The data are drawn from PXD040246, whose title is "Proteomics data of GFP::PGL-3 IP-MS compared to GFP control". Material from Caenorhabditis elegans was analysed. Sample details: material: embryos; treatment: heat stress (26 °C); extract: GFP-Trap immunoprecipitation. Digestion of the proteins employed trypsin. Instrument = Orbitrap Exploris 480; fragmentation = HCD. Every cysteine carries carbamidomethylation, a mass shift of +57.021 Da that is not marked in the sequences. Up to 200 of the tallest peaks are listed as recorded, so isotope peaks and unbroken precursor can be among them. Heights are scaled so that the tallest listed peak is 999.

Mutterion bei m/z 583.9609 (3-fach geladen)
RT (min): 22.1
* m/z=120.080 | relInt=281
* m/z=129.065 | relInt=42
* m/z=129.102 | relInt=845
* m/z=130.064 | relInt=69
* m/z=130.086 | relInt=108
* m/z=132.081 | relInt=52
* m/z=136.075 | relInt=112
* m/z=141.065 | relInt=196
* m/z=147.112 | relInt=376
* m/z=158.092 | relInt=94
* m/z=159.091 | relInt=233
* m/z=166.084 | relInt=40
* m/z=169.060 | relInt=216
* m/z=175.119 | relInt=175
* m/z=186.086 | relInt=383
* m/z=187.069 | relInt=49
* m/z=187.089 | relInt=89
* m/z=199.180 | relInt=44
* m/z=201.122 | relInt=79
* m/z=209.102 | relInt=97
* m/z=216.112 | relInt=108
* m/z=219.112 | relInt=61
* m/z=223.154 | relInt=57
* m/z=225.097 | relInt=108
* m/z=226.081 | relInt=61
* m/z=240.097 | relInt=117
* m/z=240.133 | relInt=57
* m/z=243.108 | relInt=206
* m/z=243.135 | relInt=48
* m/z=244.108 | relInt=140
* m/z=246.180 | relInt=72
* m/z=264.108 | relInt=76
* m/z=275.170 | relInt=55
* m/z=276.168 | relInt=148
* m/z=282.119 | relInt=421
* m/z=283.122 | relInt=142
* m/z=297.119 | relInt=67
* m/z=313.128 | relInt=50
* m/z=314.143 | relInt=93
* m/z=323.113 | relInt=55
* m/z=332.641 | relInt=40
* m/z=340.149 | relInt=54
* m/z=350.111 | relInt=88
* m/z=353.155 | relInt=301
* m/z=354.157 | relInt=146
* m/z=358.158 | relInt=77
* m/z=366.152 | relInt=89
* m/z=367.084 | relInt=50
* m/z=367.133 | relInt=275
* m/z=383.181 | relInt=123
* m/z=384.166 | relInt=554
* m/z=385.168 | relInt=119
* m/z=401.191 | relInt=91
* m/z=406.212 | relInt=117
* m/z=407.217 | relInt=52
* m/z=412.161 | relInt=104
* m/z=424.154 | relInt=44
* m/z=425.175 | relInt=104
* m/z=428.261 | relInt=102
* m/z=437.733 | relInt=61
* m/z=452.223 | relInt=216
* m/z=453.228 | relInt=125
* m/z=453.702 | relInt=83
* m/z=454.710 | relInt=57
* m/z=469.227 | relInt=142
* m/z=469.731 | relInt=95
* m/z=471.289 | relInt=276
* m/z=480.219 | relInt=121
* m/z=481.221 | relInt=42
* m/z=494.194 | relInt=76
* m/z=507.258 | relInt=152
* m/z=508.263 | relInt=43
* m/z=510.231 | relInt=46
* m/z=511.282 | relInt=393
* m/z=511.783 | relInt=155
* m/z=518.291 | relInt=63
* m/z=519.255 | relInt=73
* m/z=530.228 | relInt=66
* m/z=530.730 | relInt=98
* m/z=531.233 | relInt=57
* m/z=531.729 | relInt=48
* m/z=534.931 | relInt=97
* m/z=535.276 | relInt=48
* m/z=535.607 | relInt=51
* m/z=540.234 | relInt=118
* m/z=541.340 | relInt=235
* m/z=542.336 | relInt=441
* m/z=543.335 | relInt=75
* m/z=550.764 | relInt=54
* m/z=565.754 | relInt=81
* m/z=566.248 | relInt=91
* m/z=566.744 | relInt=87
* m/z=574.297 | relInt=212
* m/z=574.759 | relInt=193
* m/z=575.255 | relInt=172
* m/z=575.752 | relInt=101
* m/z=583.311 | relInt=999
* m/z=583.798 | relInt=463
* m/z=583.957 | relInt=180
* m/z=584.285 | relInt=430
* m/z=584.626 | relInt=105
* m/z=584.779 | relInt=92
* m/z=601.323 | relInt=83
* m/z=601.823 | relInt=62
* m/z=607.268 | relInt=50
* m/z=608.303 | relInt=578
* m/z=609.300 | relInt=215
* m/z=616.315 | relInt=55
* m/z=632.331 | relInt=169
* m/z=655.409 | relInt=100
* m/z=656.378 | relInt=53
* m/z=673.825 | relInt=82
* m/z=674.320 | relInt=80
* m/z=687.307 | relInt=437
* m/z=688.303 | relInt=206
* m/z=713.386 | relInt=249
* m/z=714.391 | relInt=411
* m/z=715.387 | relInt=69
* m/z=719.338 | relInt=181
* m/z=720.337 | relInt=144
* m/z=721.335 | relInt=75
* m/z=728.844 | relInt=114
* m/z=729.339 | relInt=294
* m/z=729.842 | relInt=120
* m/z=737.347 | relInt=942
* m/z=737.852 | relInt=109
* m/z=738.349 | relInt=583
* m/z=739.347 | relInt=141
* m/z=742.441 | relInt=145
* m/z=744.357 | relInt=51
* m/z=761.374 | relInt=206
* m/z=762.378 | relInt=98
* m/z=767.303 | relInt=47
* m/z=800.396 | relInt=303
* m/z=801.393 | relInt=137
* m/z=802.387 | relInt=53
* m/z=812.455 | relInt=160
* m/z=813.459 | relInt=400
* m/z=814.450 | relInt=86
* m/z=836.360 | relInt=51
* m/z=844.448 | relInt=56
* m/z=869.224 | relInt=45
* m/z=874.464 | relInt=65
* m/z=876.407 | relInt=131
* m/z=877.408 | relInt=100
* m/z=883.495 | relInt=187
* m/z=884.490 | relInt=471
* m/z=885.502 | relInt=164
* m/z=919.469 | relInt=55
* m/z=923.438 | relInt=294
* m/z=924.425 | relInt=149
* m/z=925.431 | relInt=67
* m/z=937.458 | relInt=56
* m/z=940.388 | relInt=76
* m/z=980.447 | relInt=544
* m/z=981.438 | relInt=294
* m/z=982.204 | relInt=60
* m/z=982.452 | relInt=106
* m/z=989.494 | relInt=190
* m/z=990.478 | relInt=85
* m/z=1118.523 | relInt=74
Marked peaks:
y1: 147.112
y4: 518.291
y7: 874.464
y7 2+: 437.733
y10 2+: 616.315
y13 3+: 534.931
b2: 276.168
b4: 519.255
b5: 632.331
b6: 761.374
b7: 876.407
b8: 989.494
b9: 1118.523
b11 2+: 673.825
b13 2+: 802.387
y1-H2O: 129.102
y1-NH3: 130.086
b6-NH3: 744.357
b9-H2O 2+: 550.764
b12-H2O 2+: 728.844
b12-NH3 2+: 729.339
precursor 3+: 583.957
F immonium: 120.080
b11 2+ isotope: 674.320
b12-NH3 2+ isotope: 729.842
b6 isotope: 762.378
b7 isotope: 877.408
Interpretation: FKQDLEDLENNKEK 90%
PTMs: none
Chemical formula: C75H120N20O28
Share of listed intensity explained: 16%
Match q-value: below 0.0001
Protein's organism: Caenorhabditis elegans
Stretches of unproven order: Q3-D4, K12-E13